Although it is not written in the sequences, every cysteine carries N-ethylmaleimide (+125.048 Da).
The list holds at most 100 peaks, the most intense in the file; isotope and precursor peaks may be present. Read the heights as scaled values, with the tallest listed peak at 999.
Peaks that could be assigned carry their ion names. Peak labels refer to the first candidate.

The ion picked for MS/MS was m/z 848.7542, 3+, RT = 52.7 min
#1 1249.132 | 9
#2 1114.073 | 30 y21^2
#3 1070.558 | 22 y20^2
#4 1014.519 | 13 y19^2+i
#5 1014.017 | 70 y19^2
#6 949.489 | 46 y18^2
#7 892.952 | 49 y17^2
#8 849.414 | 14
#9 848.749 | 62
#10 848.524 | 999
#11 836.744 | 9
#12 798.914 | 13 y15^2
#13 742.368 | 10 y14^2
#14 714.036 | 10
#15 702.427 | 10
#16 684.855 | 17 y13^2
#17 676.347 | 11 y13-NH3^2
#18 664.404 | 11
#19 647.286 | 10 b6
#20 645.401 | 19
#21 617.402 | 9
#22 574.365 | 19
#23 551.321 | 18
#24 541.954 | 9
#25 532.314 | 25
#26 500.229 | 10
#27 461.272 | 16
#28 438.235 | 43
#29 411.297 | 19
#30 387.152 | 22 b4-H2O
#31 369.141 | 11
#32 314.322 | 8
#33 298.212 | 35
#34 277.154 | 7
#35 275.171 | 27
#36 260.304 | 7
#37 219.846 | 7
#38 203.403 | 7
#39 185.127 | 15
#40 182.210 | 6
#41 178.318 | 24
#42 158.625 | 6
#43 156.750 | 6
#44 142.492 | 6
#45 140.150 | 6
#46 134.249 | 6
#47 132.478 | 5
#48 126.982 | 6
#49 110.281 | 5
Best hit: (ac)-SSTSIELSTLDHTSTAPSRAPSTR
Reliability: 90%
Modified residues: acetylation on the N-terminus
Molecular formula: C104H174N32O42
Precursor error: -2.2 ppm
Explained intensity: 17%
Bonds covered: 8 of 23
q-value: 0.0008
Protein match: BY PROTMAP: gi|472585679|gb|EMS23230.1| MFS transporter, monocarboxylic acid transporter [Rhodosporidium toruloides NP11] gi|647400634|emb|CDR46293.1| RHTO0S12e02498g1_1 [Rhodosporidium toruloides] (FGENESH: predicted gene_14.162, A0A0K3CU22)
Protein positions: 2-25

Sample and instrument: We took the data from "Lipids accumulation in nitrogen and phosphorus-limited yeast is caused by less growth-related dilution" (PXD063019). Species listed for the study: Yarrowia lipolytica and Rhodotorula toruloides. Sample conditions: strain: IFO0880; material: cells; method: label-free data-dependent acquisition, Orbitrap Fusion Lumos. Digestion was done with trypsin. Precursor fragmentation: HCD.